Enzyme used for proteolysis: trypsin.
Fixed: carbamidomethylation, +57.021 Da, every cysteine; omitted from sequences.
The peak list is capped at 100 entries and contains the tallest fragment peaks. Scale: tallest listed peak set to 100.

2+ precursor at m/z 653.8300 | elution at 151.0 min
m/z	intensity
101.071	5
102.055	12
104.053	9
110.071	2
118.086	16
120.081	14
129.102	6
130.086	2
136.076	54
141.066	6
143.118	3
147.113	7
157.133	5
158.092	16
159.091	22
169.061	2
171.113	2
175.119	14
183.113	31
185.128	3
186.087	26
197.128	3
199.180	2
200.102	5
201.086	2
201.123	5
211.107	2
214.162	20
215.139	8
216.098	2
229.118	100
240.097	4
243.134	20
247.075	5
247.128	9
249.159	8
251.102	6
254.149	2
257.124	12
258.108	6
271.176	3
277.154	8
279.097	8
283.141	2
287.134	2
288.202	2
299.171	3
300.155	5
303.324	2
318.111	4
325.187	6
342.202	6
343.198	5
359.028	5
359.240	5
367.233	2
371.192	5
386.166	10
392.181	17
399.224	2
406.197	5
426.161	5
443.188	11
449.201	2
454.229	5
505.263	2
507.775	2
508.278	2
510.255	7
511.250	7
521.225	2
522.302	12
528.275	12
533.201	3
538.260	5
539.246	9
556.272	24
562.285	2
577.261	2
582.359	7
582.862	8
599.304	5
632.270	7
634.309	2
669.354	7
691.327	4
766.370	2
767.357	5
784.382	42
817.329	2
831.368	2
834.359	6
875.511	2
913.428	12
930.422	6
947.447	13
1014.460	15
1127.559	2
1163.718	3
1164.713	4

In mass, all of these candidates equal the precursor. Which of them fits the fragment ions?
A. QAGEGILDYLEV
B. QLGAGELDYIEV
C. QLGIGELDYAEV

A. How many b and y ions match? 10 for A, 7 for B and 3 for C.

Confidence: almost certain
Annotation: 101.071 a1, 102.055 Imm-E, 118.086 y1, 136.076 Imm-Y, 143.118 internal GI-CO, 171.113 internal GI, 200.102 b2, 215.139 internal LE-CO, 229.118 y2-H2O, 240.097 b3-NH3, 243.134 internal LE, 247.128 y2, 249.159 internal YL-CO, 251.102 internal DY-CO, 257.124 b3, 258.108 internal AGE, 277.154 internal YL, 279.097 internal DY, 300.155 internal EGI, 342.202 y3-H2O, 386.166 b4, 392.181 internal LDY, 399.224 internal GILD, 406.197 internal YLE, 426.161 b5-NH3, 443.188 b5, 505.263 y4-H2O, 521.225 internal DYLE, 528.275 a6, 538.260 b6-H2O, 539.246 b6-NH3, 556.272 b6, 669.354 b7, 766.370 b8-H2O, 767.357 b8-NH3, 784.382 b8, 930.422 b9-NH3, 947.447 b9